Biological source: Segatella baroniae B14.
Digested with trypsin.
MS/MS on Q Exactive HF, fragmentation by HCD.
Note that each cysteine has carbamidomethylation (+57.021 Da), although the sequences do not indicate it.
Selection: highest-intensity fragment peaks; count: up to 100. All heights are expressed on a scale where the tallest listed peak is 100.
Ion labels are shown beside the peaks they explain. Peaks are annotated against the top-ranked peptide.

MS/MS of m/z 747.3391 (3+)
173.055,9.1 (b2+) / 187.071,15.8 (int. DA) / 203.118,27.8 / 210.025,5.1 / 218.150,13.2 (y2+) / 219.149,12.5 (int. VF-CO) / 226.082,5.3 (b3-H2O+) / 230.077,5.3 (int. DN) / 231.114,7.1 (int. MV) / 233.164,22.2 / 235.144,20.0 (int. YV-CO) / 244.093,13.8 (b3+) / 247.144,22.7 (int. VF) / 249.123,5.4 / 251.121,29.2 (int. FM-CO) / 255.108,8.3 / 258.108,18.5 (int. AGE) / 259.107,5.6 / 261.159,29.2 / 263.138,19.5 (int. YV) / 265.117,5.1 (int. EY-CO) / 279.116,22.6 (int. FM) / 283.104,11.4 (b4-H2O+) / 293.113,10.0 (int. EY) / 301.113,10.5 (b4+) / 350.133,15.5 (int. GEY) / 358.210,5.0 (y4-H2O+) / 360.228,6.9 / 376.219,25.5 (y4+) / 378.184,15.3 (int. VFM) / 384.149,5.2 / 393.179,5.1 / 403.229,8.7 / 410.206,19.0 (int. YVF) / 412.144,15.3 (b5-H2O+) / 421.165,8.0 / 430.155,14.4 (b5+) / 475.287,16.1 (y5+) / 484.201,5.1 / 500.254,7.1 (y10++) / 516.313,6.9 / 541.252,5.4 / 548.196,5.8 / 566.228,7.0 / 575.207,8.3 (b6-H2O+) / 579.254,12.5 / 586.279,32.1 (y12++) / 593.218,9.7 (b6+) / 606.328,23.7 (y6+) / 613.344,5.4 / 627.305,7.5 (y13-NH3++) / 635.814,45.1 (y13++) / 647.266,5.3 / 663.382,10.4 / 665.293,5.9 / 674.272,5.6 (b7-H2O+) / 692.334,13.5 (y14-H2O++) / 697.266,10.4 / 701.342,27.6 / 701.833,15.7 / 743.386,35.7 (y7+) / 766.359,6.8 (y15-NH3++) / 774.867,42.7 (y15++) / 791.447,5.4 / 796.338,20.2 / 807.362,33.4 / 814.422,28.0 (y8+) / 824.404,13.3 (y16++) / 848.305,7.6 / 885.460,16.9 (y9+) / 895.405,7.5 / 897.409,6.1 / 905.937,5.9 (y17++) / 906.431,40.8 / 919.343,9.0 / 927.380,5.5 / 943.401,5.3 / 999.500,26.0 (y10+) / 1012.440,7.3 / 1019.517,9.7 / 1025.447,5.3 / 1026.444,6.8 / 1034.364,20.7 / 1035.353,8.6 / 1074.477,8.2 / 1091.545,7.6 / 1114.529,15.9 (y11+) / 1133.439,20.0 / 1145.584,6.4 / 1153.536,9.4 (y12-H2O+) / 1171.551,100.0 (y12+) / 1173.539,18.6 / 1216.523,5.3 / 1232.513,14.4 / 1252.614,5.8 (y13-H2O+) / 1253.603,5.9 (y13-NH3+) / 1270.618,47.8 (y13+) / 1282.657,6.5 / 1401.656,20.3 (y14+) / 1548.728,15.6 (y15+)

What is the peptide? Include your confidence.
GDAGEYVFMVGDNAAHMVGTAK, firm, 99%

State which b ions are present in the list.
b2, b3, b4, b5 and b6.